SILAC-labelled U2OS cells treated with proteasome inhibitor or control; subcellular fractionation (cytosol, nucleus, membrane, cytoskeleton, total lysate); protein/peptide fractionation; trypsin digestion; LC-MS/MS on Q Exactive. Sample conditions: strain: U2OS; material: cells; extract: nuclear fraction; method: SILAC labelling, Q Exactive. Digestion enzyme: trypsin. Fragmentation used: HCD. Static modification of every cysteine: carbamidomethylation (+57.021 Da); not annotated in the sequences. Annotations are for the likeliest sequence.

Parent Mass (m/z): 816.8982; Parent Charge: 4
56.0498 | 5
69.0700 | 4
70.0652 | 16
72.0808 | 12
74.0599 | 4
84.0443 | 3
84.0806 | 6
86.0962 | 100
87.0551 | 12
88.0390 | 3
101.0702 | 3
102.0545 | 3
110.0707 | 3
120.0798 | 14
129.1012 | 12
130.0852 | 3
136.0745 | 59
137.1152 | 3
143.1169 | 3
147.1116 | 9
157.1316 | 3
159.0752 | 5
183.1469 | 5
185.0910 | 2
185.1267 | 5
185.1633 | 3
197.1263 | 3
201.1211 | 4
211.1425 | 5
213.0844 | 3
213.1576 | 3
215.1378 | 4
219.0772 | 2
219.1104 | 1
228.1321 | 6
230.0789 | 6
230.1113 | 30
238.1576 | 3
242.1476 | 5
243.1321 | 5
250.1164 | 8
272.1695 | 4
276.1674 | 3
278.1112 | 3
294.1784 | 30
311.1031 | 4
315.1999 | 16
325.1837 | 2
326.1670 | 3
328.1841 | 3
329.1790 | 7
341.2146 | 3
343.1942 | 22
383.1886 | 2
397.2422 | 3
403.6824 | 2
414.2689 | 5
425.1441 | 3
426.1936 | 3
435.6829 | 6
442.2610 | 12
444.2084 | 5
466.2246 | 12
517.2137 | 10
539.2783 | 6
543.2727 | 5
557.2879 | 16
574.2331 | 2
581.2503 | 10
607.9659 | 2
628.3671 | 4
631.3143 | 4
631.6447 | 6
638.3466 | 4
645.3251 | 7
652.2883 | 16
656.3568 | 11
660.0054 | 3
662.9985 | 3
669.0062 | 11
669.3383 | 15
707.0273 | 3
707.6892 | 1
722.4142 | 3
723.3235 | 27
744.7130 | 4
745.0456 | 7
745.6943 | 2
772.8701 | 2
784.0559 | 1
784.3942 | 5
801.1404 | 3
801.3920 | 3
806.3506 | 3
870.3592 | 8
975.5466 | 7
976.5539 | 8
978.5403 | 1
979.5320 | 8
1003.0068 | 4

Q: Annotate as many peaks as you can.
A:
m/z 70.0652: imm P
m/z 74.0599: y1++
m/z 84.0443: imm E-H2O
m/z 84.0806: imm K-NH3
m/z 86.0962: imm L/I
m/z 87.0551: imm N
m/z 88.0390: imm D
m/z 102.0545: imm E
m/z 120.0798: imm F
m/z 129.1012: y1-H2O
m/z 130.0852: y1-NH3
m/z 136.0745: imm Y
m/z 147.1116: y1
m/z 157.1316: internal AI-CO
m/z 183.1469: a2
m/z 185.0910: internal PD-CO
m/z 185.1267: internal AI
m/z 211.1425: b2
m/z 213.0844: internal PD
m/z 215.1378: internal LE-CO
m/z 219.0772: internal M(ox)A
m/z 228.1321: internal LN
m/z 243.1321: internal LE
m/z 250.1164: internal NY-CO
m/z 276.1674: y2-H2O
m/z 278.1112: internal NY
m/z 294.1784: y2
m/z 311.1031: internal YM(ox)
m/z 326.1670: b3
m/z 341.2146: internal LNL
m/z 383.1886: b4
m/z 403.6824: y8-CH4SO++
m/z 425.1441: internal NYM(ox)
m/z 435.6829: y8++
m/z 466.2246: y4
m/z 517.2137: y9++
m/z 574.2331: y10++
m/z 581.2503: y5
m/z 645.3251: b16+++
m/z 652.2883: y6
m/z 669.0062: b17+++
m/z 669.3383: b17+++ isotope
m/z 723.3235: y7
m/z 744.7130: b19+++
m/z 745.0456: b19+++ isotope
m/z 870.3592: y8
m/z 1003.0068: b17++

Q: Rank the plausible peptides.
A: LPDGYEFKFPNRLNLEAINYM(ox)AADGDFK [high, 99%]

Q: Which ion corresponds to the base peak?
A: m/z 86.0962 is labelled imm L/I, which refers to the immonium ion of leucine or isoleucine.